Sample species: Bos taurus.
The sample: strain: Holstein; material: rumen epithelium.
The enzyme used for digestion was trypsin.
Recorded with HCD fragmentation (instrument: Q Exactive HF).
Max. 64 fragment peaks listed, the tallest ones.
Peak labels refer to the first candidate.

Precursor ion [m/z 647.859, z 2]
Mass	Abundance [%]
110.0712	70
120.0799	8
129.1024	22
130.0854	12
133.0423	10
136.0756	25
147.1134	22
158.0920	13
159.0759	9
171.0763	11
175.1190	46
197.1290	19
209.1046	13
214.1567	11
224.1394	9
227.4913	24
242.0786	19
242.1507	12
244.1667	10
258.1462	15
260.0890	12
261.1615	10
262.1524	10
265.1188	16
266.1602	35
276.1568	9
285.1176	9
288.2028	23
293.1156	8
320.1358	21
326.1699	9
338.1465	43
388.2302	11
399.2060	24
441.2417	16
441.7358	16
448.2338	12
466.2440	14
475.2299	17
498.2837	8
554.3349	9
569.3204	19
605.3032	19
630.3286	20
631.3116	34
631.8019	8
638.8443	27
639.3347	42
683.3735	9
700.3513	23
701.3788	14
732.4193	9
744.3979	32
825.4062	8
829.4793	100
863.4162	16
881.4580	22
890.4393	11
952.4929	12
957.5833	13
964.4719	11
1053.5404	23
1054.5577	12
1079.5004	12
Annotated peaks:
110.0712 Imm-H
120.0799 Imm-F
129.1024 y1-H2O
130.0854 y1-NH3
147.1134 y1
258.1462 y2-H2O
276.1568 y2
320.1358 b3-H2O
338.1465 b3
448.2338 b4-H2O
466.2440 b4
554.3349 PPVFL internal
732.4193 y6
829.4793 y7
957.5833 y8
Potential peptides:
* EAHKPPVFLEK (secure)
Elemental formula: C61H95N15O16; Bonds covered: 5 of 10; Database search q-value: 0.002; Source protein: Palladin, cytoskeletal associated protein (PALLD, A0A3Q1MYK9); Position in protein: 1201-1211; Precursor neutral mass: 1293.703 Da; Residues whose order the peaks leave open: E1-H3, P6-L9